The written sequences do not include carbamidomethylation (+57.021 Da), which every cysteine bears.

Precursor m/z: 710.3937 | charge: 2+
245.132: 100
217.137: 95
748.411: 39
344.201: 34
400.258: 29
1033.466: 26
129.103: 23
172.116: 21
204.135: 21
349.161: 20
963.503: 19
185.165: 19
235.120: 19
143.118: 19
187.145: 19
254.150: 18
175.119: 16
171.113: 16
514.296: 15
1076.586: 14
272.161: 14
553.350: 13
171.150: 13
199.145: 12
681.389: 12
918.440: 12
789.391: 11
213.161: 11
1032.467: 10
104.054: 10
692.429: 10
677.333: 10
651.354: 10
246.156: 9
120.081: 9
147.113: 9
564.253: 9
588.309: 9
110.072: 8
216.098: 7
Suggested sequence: MLVINTPHNPVGK - 99%
Modified residues: none; Formula: C63H106N18O17S; Calculated monoisotopic mass: 1418.7704 Da; Mass error: +1.7 ppm; Backbone bonds with an ion: 9 of 12; Order taken from the database: M1-L2, N5-T6, P10-V11
Identified fragments: 245.132 = b2 | 217.137 = a2 | 748.411 = y7 | 344.201 = b3 | 400.258 = y4 | 129.103 = y1-H2O | 204.135 = y2 | 349.161 = int PHN | 963.503 = y9 | 185.165 = int LV-CO | 235.120 = int PH | 254.150 = int PVG | 514.296 = y5 | 1076.586 = y10 | 213.161 = int LV | 104.054 = imm. M | 651.354 = y6 | 147.113 = y1 | 110.072 = imm. H | 216.098 = int NT

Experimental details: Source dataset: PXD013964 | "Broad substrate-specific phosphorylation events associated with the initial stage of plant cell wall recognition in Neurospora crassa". Source species: Neurospora crassa. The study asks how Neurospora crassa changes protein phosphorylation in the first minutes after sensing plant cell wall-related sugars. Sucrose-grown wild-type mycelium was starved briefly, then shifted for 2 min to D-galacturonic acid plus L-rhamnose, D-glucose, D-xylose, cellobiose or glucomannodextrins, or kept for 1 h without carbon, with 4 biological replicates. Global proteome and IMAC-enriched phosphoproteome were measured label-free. Mycelia lysed, reduced, alkylated, trypsin digested, C18 desalted; 200 µg peptides enriched for phosphopeptides by Fe3+-NTA IMAC; label-free LC-MS/MS on Q Exactive (HF) for global and phospho-proteome. The sample: strain: FGSC 2489; genotype: wild type; medium: Vogel's salts, pre-grown on 2% sucrose; treatment: D-xylose; dose: 2 mM; time: 2 minute. Digestion enzyme: trypsin.